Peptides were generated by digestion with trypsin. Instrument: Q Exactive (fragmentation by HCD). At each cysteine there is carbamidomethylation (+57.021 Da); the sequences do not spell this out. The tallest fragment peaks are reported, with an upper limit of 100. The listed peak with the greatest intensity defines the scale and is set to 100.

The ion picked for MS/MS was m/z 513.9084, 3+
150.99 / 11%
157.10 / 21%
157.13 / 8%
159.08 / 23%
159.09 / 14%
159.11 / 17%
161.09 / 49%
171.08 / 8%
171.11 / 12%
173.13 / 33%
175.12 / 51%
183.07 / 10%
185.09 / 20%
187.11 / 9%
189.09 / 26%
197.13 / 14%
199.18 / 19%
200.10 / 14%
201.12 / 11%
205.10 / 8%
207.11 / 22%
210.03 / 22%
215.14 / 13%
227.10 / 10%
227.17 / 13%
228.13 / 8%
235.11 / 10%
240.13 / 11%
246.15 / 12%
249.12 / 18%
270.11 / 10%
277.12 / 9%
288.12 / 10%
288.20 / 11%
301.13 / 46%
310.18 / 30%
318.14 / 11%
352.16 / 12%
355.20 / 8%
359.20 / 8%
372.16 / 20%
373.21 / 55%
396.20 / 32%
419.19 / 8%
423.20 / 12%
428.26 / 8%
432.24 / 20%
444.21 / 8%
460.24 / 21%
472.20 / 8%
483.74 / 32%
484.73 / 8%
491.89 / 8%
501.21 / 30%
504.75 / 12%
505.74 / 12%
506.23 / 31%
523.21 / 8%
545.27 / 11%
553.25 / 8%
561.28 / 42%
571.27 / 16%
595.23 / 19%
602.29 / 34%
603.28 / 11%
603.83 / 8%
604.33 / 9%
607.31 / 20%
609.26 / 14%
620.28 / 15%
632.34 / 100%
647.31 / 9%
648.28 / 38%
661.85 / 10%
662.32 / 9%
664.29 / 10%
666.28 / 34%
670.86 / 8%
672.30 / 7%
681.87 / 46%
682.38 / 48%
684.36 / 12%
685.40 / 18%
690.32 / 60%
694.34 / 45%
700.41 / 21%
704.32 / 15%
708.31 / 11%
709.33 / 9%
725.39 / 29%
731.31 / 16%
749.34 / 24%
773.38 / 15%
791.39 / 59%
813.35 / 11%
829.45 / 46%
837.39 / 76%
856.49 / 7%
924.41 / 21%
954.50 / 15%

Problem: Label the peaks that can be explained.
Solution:
* 373.21 = y3 +PEK
* 187.11 = y3 2+
* 460.24 = y4 +S
* 607.31 = y5 +F
* 694.34 = y6 +S
* 791.39 = y7 +P
* 396.20 = y7 2+
* 301.13 = b2 +YH
* 372.16 = b3 +A
* 501.21 = b4 +E
* 648.28 = b5 +F
* 355.20 = y3-H2O
* 773.38 = y7-H2O
* 731.31 = b6-H2O
* 620.28 = a5
* 419.19 = int. PSFS

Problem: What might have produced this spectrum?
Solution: YHAEFTPSFSPEK
ID confidence: 99%
Other contenders: nothing close

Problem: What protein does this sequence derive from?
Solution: Alpha-1,4 glucan phosphorylase (LOC104227105, A0A1U7WS86, Nicotiana sylvestris), residues 91 to 103; number of other genes with the same peptide: 2.

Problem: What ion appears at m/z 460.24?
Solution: What appears at m/z 460.24 is y4, namely the last 4 residues (SPEK), charge 1+.

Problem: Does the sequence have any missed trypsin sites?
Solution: None present.